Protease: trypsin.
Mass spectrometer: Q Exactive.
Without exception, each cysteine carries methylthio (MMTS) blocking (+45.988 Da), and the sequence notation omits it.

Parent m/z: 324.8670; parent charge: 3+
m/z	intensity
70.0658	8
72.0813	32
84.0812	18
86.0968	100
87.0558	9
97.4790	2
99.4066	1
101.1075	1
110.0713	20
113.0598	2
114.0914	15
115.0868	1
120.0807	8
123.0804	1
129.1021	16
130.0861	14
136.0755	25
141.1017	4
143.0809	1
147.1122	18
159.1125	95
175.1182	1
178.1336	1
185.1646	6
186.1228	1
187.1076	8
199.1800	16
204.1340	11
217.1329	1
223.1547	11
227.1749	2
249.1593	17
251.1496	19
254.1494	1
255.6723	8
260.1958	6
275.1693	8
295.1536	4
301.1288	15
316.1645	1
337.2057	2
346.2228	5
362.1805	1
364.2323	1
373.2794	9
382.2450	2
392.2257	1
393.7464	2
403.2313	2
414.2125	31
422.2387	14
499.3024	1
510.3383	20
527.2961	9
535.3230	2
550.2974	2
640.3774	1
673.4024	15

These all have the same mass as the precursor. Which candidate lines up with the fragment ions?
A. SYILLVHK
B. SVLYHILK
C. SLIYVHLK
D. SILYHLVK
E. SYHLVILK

Answer: B

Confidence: 99%
Interpreted peaks: {"86.0968": "Imm-L/I", "159.1125": "a2+", "72.0813": "Imm-V", "414.2125": "internal-LYH", "136.0755": "Imm-Y", "510.3383": "y4+", "110.0713": "Imm-H", "251.1496": "internal-HI", "84.0812": "Imm-K-NH3", "147.1122": "y1+", "129.1021": "y1-H2O+", "199.1800": "internal-IL-CO", "301.1288": "internal-YH", "673.4024": "y5+", "130.0861": "y1-NH3+", "223.1547": "internal-HI-CO", "527.2961": "internal-LYHI", "373.2794": "y3+", "187.1076": "b2+", "255.6723": "y4++", "260.1958": "y2+", "393.7464": "y6++", "337.2057": "y5++", "227.1749": "internal-IL", "364.2323": "internal-HIL", "101.1075": "Imm-K"}